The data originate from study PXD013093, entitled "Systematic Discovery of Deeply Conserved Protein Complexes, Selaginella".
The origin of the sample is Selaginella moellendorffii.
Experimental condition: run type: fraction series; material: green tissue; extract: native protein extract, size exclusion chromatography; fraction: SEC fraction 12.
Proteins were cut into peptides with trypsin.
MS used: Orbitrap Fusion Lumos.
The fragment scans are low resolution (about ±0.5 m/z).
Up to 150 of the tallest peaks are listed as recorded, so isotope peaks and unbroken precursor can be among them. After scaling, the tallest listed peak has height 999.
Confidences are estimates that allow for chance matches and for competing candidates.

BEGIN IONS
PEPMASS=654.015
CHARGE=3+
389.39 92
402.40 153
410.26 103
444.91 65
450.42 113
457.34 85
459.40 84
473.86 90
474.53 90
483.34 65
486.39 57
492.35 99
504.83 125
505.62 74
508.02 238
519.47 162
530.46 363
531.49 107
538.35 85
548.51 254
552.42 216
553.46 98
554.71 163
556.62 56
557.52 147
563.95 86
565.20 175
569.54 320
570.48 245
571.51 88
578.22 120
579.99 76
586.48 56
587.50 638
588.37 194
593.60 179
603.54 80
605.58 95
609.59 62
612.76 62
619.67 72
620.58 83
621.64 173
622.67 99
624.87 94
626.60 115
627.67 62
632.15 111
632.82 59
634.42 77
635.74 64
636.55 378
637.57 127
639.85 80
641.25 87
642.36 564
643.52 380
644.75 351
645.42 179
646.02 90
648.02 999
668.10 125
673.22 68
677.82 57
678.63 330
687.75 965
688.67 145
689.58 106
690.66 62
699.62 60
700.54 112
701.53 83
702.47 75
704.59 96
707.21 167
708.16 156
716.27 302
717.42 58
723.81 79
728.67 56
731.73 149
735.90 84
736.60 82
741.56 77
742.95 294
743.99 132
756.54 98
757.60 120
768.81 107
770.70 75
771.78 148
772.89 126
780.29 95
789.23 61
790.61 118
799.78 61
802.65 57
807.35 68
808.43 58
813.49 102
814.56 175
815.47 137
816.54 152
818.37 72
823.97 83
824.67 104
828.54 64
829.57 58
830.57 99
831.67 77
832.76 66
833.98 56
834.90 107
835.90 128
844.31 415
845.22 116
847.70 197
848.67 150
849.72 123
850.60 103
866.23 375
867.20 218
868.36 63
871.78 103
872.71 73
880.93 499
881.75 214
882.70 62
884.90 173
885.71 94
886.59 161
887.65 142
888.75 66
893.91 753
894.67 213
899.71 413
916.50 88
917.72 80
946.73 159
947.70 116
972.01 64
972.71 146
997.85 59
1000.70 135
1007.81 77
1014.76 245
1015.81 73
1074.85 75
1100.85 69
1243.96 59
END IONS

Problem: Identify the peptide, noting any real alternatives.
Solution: QTPFLPYVQDQLQQVR
Confidence: 99%
Close rivals: nothing close

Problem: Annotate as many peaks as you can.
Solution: 402.40 is y3; 473.86 is b8++; 508.02 is y8++; 530.46 is y4; 531.49 is y4 isotope; 557.52 is y9++; 587.50 is b5; 588.37 is b5 isotope; 687.75 is y11++; 716.27 is b12++; 780.29 is b13++; 844.31 is b14++; 847.70 is b7; 866.23 is y14++; 886.59 is y7; 893.91 is b15++; 946.73 is b8; 947.70 is b8 isotope; 1014.76 is y8; 1015.81 is y8 isotope; 1074.85 is b9

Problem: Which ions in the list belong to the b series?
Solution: b5, b7, b8, b9, b12, b13, b14 and b15.